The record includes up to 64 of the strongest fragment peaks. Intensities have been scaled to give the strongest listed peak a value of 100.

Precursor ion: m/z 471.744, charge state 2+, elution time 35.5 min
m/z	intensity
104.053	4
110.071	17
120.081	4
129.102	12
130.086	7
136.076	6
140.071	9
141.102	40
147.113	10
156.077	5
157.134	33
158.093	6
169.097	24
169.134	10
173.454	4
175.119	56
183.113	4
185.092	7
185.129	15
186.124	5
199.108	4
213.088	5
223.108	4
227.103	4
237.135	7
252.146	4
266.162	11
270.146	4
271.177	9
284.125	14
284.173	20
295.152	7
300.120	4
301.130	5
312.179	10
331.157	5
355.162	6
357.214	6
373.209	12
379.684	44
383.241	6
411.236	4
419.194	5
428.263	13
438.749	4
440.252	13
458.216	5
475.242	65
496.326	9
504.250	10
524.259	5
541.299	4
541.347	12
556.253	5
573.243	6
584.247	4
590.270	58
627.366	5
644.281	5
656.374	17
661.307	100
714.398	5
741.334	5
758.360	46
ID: LAPADYHR (very strong)
Modified residues: none | Elemental formula: C42H63N13O12 | Matched intensity: 67% | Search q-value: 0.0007 | Protein: Phosphatidylserine decarboxylase proenzyme (psd, Q8RGF2) | Organism: Fusobacterium nucleatum | Neutral mass: 941.473 Da | Order not shown by the fragments: L1-A2
Ion assignments: 661.307 -> y5 | 475.242 -> y3 | 590.270 -> y4 | 175.119 -> y1 | 758.360 -> y6 | 379.684 -> y6^2 | 141.102 -> internal-AP-CO | 157.134 -> a2 | 169.097 -> internal-AP | 110.071 -> immonium H | 185.129 -> b2 | 284.125 -> internal-PAD | 312.179 -> y2 | 295.152 -> y2-NH3 | 136.076 -> immonium Y | 158.093 -> y1-NH3 | 355.162 -> internal-APAD | 573.243 -> y4-NH3 | 644.281 -> y5-NH3 | 301.130 -> internal-YH | 458.216 -> y3-NH3 | 741.334 -> y6-NH3 | 331.157 -> y5^2 | 584.247 -> internal-PADYH

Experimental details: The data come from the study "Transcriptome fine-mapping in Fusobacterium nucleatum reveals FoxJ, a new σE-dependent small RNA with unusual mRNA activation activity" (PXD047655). The material is from Fusobacterium nucleatum subsp. nucleatum ATCC 23726. Enzyme: trypsin. The instrument in this experiment was Orbitrap Fusion; ions were fragmented by HCD.